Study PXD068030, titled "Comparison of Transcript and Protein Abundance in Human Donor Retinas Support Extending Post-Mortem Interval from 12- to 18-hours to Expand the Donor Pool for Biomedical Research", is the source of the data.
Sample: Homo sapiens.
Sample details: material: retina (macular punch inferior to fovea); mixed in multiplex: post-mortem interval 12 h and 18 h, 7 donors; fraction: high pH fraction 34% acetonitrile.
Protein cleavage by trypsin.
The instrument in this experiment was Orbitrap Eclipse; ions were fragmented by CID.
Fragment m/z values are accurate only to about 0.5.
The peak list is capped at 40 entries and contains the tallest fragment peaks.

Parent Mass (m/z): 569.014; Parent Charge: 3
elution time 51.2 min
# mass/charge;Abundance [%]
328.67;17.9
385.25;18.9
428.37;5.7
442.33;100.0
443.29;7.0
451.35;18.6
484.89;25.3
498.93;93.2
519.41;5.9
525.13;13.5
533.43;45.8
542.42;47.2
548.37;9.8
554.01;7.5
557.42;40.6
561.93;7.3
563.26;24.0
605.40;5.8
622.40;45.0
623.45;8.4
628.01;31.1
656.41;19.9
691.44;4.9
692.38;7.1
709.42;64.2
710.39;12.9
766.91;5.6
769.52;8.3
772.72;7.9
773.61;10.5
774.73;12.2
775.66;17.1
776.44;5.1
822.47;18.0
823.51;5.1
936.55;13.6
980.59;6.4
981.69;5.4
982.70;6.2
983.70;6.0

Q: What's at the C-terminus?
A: Lysine [K].

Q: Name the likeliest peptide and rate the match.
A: (+304.21)-LTHLNLSGNK(+304.21)
Confidence: 99%

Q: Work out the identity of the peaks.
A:
ion	m/z
b5²⁺	442.33
b6²⁺	498.93
y4	709.42
b7²⁺	542.42
b7-H2O²⁺	533.43
y3	622.40
b9²⁺	628.01
parent-H2O³⁺	563.26
b3	656.41
b4²⁺	385.25
y1	451.35
y5	822.47
b3²⁺	328.67
y6	936.55
y7²⁺	525.13
y4 13C	710.39
y2-NH3	548.37
y3 13C	623.45
b4	769.52
b8-H2O²⁺	561.93
y4-NH3	692.38
b2	519.41
y3-NH3	605.40
y5 13C	823.51
y4-H2O	691.44